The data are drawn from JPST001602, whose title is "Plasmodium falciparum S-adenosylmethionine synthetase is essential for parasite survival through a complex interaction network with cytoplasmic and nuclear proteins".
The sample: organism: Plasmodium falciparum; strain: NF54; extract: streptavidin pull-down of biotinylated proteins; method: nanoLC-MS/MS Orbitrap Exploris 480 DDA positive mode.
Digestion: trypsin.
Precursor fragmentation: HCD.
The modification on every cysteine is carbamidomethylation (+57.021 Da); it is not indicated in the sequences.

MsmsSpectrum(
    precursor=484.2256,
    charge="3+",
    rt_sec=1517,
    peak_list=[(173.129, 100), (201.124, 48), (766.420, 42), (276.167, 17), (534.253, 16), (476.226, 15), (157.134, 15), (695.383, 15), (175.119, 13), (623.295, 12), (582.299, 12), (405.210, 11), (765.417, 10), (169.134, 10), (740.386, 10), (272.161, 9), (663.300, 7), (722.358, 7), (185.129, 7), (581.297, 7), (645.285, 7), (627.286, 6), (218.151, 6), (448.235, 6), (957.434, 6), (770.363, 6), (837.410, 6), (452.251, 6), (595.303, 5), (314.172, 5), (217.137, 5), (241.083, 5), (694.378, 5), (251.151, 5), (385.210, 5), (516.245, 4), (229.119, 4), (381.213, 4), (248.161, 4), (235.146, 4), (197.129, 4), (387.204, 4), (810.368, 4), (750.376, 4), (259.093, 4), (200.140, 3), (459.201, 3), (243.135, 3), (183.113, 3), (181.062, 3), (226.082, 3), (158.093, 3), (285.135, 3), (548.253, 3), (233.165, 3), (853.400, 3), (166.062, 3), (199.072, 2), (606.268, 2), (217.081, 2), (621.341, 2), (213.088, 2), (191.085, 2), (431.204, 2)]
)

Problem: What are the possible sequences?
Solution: ENIHFFEEETR 99%

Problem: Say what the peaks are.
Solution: 276.167 (y(2)); 534.253 (y(4)); 476.226 (b(4)-H2O); 175.119 (y(1)); 623.295 (b(5)-H2O); 405.210 (y(3)); 663.300 (y(5)); 645.285 (y(5)-H2O); 957.434 (y(7)); 770.363 (b(6)-H2O); 516.245 (y(4)-H2O); 387.204 (y(3)-H2O); 810.368 (y(6)); 226.082 (b(2)-H2O); 158.093 (y(1)-NH3)

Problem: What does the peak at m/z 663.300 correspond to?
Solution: You are looking at y(5) at m/z 663.300, which corresponds to the last 5 residues (EEETR), charge 1+.

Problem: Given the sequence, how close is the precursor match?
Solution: Expected m/z 484.2248; deviation +1.7 ppm.